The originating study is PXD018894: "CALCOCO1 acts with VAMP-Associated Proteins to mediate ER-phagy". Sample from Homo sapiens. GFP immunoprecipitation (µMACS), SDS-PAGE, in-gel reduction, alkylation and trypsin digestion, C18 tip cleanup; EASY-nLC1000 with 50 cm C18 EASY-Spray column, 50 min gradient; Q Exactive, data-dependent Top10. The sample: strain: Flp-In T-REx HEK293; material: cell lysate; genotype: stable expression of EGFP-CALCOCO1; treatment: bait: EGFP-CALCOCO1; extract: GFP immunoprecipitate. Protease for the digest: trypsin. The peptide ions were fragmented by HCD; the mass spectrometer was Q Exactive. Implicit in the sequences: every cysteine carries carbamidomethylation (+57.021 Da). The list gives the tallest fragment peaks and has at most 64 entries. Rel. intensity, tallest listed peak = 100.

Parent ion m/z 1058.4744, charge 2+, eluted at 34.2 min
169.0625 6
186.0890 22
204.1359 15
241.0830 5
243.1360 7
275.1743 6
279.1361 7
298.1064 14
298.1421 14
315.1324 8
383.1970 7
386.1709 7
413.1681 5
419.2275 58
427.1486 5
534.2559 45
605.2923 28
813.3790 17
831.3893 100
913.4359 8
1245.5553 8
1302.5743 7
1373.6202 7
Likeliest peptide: GQEADLEAGGEEVPEAN[Deamidated]GSAGK (very high)
PTMs: deamidation on N17
Intensity explained: 92%
Fragment assignments: 169.06: b2-NH3; 186.09: b2; 204.14: y2; 243.14: internal-LE; 275.17: y3; 298.11: b3-NH3; 298.14: internal-PEA; 315.13: b3; 386.17: b4; 413.17: internal-PEAN[Deamidated]; 419.23: y5; 534.26: y6; 605.29: y7; 813.38: y9-H2O; 831.39: y9; 913.44: y10-NH3; 1245.56: y13; 1373.62: y15